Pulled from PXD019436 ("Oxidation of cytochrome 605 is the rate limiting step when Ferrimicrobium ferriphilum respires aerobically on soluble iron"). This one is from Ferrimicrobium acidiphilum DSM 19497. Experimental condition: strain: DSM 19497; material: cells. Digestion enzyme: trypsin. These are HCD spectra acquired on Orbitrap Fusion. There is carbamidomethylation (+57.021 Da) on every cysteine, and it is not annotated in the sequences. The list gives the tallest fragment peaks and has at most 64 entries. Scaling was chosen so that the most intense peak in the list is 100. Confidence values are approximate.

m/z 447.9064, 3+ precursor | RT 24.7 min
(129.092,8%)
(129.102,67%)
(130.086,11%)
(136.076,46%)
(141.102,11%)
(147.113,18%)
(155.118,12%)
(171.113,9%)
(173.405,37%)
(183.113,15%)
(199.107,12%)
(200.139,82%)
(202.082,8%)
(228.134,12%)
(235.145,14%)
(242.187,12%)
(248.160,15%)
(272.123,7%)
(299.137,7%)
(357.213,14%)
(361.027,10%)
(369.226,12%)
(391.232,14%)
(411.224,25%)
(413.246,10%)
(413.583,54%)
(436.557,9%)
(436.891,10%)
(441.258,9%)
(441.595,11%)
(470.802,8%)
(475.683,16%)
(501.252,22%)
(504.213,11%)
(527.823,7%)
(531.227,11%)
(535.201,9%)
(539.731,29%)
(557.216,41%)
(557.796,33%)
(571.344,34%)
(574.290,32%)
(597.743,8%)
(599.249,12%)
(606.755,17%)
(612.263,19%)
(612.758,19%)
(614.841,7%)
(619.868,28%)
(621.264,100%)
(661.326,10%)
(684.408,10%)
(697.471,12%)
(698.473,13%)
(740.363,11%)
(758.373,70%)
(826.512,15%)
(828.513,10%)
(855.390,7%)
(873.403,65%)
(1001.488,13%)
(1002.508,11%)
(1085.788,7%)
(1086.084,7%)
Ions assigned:
147.113 y_1 +K
248.160 y_2 +T
411.224 y_3 +Y
574.290 y_4 +Y
661.326 y_5 +S
758.373 y_6 +P
873.403 y_7 +D
1001.488 y_8 +K
501.252 y_8++
557.796 y_9++ +L
228.134 b_2 +NI
129.102 y_1-H2O
130.086 y_1-NH3
740.363 y_6-H2O
855.390 y_7-H2O
200.139 a_2
357.213 int LKD
612.263 int PSYYT
136.076 imm Y
Best match: NILKDPSYYTK, probability 0.99
Calculated monoisotopic mass: 1340.6976 Da
Precursor mass error: -0.2 ppm
Explained intensity: 44%
Backbone bonds with an ion: 9 of 10
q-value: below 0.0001
Species: Ferrimicrobium acidiphilum
Measured neutral mass: 1340.697 Da
Residues the ladder does not order: N1-I2